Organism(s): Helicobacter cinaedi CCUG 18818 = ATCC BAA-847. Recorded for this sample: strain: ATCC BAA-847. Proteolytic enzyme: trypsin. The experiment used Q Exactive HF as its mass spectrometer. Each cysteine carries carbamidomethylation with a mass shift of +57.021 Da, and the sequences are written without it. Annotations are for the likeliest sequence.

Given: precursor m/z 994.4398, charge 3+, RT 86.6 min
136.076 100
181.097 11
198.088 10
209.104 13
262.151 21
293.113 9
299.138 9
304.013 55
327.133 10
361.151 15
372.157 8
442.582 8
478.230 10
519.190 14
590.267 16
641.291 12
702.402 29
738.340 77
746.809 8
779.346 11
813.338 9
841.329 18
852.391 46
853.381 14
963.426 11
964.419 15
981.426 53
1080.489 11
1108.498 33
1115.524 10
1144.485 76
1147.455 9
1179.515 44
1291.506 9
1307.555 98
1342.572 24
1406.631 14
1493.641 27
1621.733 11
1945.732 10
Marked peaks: {"262.15": "y2", "478.23": "y4", "641.29": "y5", "738.34": "y6", "852.39": "y7", "981.43": "y8", "1144.49": "y9", "1307.56": "y10", "1406.63": "y11", "1493.64": "y12", "1621.73": "y13", "963.43": "y8-H2O", "964.42": "y8-NH3", "372.16": "b3-H2O", "519.19": "b4-H2O", "841.33": "b7-H2O", "1108.50": "b10-H2O", "1179.52": "b11-H2O", "590.27": "b11-H2O++", "1342.57": "b12-H2O", "779.35": "b14-H2O++", "293.11": "internal YE", "299.14": "internal YY-CO", "327.13": "internal YY", "136.08": "imm(Y)"}
Best candidate: EPYM[+15.9949]GQHPGIAYQSVYYENPYSESR (fairly confident, 90%)
Molecular formula: C133H185N33O44S | Precursor error: +0.1 ppm | Intensity explained: 77% | Cleavages seen: 11 of 24 | Organism: Helicobacter cinaedi | Measured neutral mass: 2980.298 Da | Order taken from the database: E1-Y12, S22-E23, S24-R25